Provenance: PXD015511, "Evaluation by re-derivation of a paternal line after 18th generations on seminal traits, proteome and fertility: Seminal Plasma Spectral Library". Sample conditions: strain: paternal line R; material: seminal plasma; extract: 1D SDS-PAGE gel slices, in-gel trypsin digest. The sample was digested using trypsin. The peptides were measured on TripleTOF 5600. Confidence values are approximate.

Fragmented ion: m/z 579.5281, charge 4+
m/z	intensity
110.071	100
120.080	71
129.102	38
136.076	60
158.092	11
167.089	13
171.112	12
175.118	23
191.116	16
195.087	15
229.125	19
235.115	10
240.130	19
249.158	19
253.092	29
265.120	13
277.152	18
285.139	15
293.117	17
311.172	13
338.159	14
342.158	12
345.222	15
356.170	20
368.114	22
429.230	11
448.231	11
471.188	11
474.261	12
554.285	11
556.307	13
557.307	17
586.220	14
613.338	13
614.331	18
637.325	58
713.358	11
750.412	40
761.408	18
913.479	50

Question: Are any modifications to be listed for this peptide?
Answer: No, there is none to report.

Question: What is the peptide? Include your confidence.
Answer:
  AFHDDEKAFFGHYLYEVAR: 99%

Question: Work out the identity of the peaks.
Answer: imm(H) at 110.071 | imm(F) at 120.080 | imm(Y) at 136.076 | y1-NH3 at 158.092 | internal-VA at 171.112 | y1 at 175.118 | a2 at 191.116 | internal-GH at 195.087 | y2-NH3 at 229.125 | internal-YL-CO at 249.158 | internal-HD at 253.092 | internal-YL at 277.152 | b3-H2O at 338.159 | y3 at 345.222 | b3 at 356.170 | y7-H2O^2 at 448.231 | y4 at 474.261 | y9^2 at 554.285 | b5 at 586.220 | y5 at 637.325 | y6 at 750.412 | y7 at 913.479

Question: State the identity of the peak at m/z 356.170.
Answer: The annotation at m/z 356.170 is b3, which stands for the first 3 residues (AFH), charge 1+.

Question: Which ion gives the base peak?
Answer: The ion imm(H) accounts for m/z 110.071: the immonium ion of histidine.

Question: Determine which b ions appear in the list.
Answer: b3 and b5.

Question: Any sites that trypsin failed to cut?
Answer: Missed cleavages: 1; C-terminal to K7.